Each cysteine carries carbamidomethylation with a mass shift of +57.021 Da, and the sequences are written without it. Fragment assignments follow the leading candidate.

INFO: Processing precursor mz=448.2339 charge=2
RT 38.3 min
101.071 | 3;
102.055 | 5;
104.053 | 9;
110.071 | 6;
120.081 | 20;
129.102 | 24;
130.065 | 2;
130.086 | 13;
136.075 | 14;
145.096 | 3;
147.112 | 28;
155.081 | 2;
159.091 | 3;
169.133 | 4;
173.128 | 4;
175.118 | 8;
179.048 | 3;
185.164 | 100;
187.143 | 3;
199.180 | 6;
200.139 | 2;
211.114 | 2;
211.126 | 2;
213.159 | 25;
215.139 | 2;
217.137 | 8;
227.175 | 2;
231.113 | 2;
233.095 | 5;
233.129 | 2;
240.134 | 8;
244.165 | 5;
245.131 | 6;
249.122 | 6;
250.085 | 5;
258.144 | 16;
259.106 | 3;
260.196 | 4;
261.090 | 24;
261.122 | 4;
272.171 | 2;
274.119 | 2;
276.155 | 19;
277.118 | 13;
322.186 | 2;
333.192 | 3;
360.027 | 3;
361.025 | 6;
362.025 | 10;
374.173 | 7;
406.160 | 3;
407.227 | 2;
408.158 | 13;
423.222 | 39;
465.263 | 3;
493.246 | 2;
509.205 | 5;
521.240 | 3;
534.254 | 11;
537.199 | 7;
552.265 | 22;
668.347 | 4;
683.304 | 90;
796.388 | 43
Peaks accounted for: {"102.055": "imm(E)", "104.053": "imm(M)", "120.081": "imm(F)", "129.102": "y1-H2O", "130.086": "y1-NH3", "147.112": "y1", "185.164": "a2", "213.159": "b2", "217.137": "LM-CO internal", "233.095": "ME-CO internal", "245.131": "LM internal", "249.122": "EF-CO internal", "258.144": "y2-H2O", "259.106": "EF-H2O internal", "261.090": "ME internal", "276.155": "y2", "277.118": "EF internal", "374.173": "LME internal", "406.160": "EFE internal", "408.158": "MEF internal", "423.222": "y3", "521.240": "LMEF internal", "534.254": "y4-H2O", "537.199": "MEFE internal", "552.265": "y4", "683.304": "y5", "796.388": "y6"}
Peptide call: VLMEFEK - confident, 99%
Chemical formula: C41H66N8O12S
Calculated monoisotopic mass: 894.4521 Da
Mass error: +1.3 ppm
Share of listed intensity explained: 79%
Order not fixed by the main ion series: none

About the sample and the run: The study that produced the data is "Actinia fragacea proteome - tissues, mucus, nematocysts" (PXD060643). The sample originates from Actinia fragacea. Recorded for this sample: material: nematocysts; extract: SDT buffer protein extract, trypsin digest. For digestion, trypsin was used. Acquired on Q Exactive HF.